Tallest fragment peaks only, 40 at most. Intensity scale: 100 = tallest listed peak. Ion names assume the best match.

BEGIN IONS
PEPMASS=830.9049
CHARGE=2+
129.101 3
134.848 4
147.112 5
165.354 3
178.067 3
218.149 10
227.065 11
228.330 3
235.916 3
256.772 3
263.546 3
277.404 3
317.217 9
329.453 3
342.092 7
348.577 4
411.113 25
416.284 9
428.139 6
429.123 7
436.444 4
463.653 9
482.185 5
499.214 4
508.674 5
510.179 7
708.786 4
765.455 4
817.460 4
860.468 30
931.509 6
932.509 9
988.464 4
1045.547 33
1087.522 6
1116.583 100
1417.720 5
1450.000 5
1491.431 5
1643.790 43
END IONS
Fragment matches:
- 147.112: y1
- 218.149: y2
- 317.217: y3
- 416.284: y4
- 860.468: y8
- 931.509: y9
- 1045.547: y10
- 1116.583: y11
- 1417.720: y14
- 129.101: y1-H2O
- 227.065: b2-NH3
- 342.092: b3-NH3
- 428.139: b4-H2O
- 429.123: b4-NH3
Putative IDs:
1. QDDSVANAEDSLVVAK [0.99]
Modifications: none
Formula: C68H113N19O29
Precursor mass error: +0.1 ppm
Matched intensity: 58%
Bonds covered: 9 of 15
Organism: Arabidopsis thaliana

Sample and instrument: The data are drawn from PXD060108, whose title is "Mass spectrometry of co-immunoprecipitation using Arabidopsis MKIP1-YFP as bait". The sample was taken from Arabidopsis thaliana. Sample conditions: strain: Col-0; extract: anti-YFP co-immunoprecipitate. Digest: trypsin. These spectra were measured on Q Exactive. These are deconvoluted peaks, so an ion of higher charge, the precursor included, can appear at its 1+ m/z.